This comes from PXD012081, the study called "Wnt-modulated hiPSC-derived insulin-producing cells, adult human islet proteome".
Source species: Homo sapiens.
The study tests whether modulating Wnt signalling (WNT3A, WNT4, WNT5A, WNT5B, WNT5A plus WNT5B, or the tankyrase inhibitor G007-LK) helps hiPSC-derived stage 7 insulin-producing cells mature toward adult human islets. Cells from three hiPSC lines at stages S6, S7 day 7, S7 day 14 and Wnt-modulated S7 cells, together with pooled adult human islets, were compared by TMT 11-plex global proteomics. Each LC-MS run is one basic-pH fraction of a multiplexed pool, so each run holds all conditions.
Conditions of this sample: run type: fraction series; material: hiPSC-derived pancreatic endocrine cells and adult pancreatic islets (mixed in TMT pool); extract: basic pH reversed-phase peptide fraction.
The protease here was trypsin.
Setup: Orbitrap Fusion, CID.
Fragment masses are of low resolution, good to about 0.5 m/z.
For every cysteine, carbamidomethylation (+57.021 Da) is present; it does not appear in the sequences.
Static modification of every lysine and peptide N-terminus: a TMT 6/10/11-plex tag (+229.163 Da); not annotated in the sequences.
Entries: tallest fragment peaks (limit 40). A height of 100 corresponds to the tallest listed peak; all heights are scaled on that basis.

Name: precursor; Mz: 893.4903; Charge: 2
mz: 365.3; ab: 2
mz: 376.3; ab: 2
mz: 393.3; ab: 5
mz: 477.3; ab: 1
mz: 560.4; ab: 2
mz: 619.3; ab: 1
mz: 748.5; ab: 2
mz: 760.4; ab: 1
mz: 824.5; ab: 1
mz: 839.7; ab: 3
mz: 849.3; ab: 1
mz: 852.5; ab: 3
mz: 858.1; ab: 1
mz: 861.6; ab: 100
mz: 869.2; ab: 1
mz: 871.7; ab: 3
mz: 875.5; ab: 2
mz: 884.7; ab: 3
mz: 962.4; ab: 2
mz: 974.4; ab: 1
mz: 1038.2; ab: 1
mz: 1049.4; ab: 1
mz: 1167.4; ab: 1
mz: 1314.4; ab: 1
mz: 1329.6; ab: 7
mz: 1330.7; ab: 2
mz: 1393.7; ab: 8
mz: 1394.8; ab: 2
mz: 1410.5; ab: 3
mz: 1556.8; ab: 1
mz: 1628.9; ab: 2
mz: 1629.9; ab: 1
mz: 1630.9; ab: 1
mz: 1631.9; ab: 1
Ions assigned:
| m/z | ion |
|---|---|
| 477.3 | y2 |
| 1393.7 | y10 |
| 393.3 | b1 |
| 748.5 | b4 |
| 1410.5 | b10 |
| 884.7 | p-H2O^2+ |
| 1394.8 | y10 isotope |
Assignment: YPEETLSLM[Oxidation]TK
Est. probability: 99%
Other contenders: none in contention
Modified residues: oxidation on M9
Elemental formula: C74[13C]8H134N14[15N]2O25S
Error: +1.4 ppm
Matched intensity: 14%
Bonds covered: 4 of 10
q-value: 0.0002
Order taken from the database: P2-E4, T5-M9